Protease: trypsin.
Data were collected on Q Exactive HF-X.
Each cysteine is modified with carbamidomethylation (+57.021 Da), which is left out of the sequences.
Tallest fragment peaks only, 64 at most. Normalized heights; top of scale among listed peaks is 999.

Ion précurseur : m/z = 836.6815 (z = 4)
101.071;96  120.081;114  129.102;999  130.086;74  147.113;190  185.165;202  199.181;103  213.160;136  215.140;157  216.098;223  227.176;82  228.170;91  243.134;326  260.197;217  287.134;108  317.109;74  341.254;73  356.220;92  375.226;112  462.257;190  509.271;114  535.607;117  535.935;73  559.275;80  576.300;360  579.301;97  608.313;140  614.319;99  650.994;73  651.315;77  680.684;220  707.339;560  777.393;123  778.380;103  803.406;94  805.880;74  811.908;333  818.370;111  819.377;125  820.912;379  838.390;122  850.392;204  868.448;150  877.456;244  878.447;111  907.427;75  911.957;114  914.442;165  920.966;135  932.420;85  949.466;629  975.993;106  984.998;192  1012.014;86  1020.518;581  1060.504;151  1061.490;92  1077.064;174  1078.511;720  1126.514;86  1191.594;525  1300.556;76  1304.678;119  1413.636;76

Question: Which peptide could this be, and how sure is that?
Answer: IVKPPGEKPDEFESSISQALLELEMNSDLK
Chance of being right: 99%

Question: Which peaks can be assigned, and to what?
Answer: y1 147.11, y2 260.20, y3 375.23, y4 462.26, y5 576.30, y6 707.34, y8 949.47, y9 1078.51, y10 1191.59, y11 1304.68, b2 213.16, b3 341.25, b14++ 777.39, b15++ 820.91, b16++ 877.46, b17++ 920.97, b17+++ 614.32, b18++ 985.00, b19++ 1020.52, b19+++ 680.68, b20++ 1077.06, y1-H2O 129.10, y1-NH3 130.09, y5-NH3 559.28, y7-H2O 818.37, y9-H2O 1060.50, y9-NH3 1061.49, b15-H2O++ 811.91, b16-H2O++ 868.45, b17-H2O++ 911.96, b18-H2O++ 975.99, b19-NH3++ 1012.01, a2 185.17, internal-LL-CO 199.18, internal-LE-CO 215.14, internal-SQ 216.10, internal-LL 227.18, internal-VK 228.17, internal-LE 243.13, internal-SQA 287.13, internal-NSD 317.11, internal-LLE 356.22, internal-PPGEK 509.27, Q immonium 101.07, F immonium 120.08

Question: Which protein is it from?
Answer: 40S ribosomal protein S7 (DPMN_084510, A0A9D3YB52, Dreissena polymorpha), residues 8 to 37.

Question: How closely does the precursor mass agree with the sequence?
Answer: The error is +1.9 ppm relative to the theoretical m/z of 836.6799.

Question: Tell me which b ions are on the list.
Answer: b2, b3, b14, b15, b16, b17, b18, b19 and b20.

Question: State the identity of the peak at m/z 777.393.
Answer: m/z 777.393 = b14++; the first 14 residues (IVKPPGEKPDEFES), charge 2+.